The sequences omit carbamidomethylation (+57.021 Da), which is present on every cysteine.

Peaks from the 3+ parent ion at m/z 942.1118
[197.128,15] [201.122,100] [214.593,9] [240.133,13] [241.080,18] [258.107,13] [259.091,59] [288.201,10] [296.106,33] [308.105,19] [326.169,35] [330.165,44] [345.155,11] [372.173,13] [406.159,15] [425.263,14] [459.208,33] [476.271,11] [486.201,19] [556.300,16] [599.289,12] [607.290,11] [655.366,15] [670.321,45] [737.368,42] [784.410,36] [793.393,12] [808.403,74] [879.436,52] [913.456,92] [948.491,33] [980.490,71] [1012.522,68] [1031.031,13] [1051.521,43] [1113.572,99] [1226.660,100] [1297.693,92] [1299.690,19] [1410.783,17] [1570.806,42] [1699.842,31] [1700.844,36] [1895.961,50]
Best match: SLEEFCYPVECLALTVEEVMHIR (fairly high)
Elemental formula: C124H194N30O39S3; Calculated monoisotopic mass: 2823.3282 Da; Bonds covered: 17 of 22; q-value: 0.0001; Protein: Protein spire homolog 1 (Spire1, Q52KF3); Residues: 387-409; Protein's organism: Mus musculus; Residues whose order the peaks leave open: S1-L2, F5-Y7, P8-V9, I22-R23
Marked peaks: 1226.660 = y_10, 201.122 = b_2, 1113.572 = y_9, 1297.693 = y_11, 913.456 = y_7, 1012.522 = y_8, 259.091 = int. EE, 1895.961 = y_16, 670.321 = int. PVECLA, 330.165 = b_3, 1570.806 = y_13, 784.410 = y_6, 1700.844 = y_14 M+1, 326.169 = int. PVE, 459.208 = b_4, 948.491 = y_16++, 1699.842 = y_14, 308.105 = int. FC, 486.201 = int. PVEC, 241.080 = int. EE-H2O, 1410.783 = y_12, 556.300 = y_4, 197.128 = int. PV, 655.366 = y_5, 406.159 = int. EEF, 425.263 = y_3, 599.289 = int. PVECL, 288.201 = y_2

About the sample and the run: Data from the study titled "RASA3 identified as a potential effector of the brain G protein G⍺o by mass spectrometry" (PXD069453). The sample was sourced from Mus musculus. Experimental condition: material: whole brain lysate immunoprecipitate; treatment: control IgG IP; extract: gel plug in-gel tryptic digest. The protein sample was treated with trypsin for digestion. The mass spectrometer used for acquisition was Q Exactive Plus.